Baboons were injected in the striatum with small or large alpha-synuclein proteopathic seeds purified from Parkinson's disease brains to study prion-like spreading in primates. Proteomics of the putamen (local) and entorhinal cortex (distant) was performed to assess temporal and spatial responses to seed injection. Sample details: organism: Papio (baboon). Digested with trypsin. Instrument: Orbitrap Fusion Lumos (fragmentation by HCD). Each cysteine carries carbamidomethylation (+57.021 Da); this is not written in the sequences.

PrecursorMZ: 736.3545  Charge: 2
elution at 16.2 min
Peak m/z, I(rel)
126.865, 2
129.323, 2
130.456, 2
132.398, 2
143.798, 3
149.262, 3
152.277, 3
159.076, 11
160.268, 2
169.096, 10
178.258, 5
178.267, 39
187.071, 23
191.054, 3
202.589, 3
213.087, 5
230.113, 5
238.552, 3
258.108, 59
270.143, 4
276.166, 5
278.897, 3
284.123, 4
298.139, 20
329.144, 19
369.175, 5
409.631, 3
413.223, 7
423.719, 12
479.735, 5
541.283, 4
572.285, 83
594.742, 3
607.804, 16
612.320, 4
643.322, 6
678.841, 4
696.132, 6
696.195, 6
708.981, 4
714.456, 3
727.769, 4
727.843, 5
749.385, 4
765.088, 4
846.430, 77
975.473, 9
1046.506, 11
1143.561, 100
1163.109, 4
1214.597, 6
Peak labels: 276.17 y2 +TR, 413.22 y3 +H, 541.28 y4 +Q, 612.32 y5 +A, 749.39 y6 +H, 846.43 y7 +P, 423.72 y7++, 975.47 y8 +E, 1046.51 y9 +A, 1143.56 y10 +P, 572.29 y10++, 1214.60 y11 +A, 607.80 y11++, 643.32 y12++ +A, 678.84 y13++ +A, 187.07 b2 +DA, 258.11 b3 +A, 329.14 b4 +A, 159.08 a2, 230.11 a3, 727.84 prec-NH3++, 169.10 internal AP, 298.14 internal PAE, 369.18 internal APAE
Ranked matches:
* DAAAPAEPHAQHTR: 99%
Mods: none | Elemental formula: C61H94N22O21 | Error: -1.3 ppm | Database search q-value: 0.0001 | Protein match: Wolframin (WFS1, A0A8I5NSY6) | Location: 56-69 | Measured neutral mass: 1470.694 Da | Residues the ladder does not order: T13-R14